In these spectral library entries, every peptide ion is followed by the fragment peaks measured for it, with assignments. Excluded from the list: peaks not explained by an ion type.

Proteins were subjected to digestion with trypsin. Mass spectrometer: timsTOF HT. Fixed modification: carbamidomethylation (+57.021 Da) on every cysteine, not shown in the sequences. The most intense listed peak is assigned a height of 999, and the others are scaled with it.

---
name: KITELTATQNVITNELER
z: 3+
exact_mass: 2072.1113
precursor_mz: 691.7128
productMz: [541.792,546.290,550.801,585.360,660.332,668.402,686.409,757.446,761.381,764.425,840.488,857.440,858.501,874.462,968.542,973.523,986.550,1083.573,1087.568,1100.590,1171.675,1199.666,1312.752]
int: [128,105,406,169,224,34,79,210,570,37,129,35,47,999,139,45,137,186,42,217,113,768,64]
label: ["b10-H2O++","y4","b10++","b5","y5","b6-H2O","b6","b7","y6","b14++","b8-H2O","y7-NH3","b8","y7","b9-H2O","y8","b9","b10-NH3","y9","b10","a11","b11","b12"]
Est. probability: 0.99

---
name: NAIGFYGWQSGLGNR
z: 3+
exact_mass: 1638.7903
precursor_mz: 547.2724
productMz: [299.168,302.169,346.186,402.179,459.270,503.261,516.287,603.324,642.804,662.314,706.320,713.368,714.348,723.350,731.378,917.457,974.487]
int: [139,117,159,141,199,143,434,999,118,144,328,283,224,183,694,226,212]
label: ["b3","y6++","y3","int(WQS)","y4","b5","y5","y6","y11++","y12-H2O++","b7-NH3","y7-H2O","y7-NH3","b7","y7","y8","y9"]
Est. probability: 0.99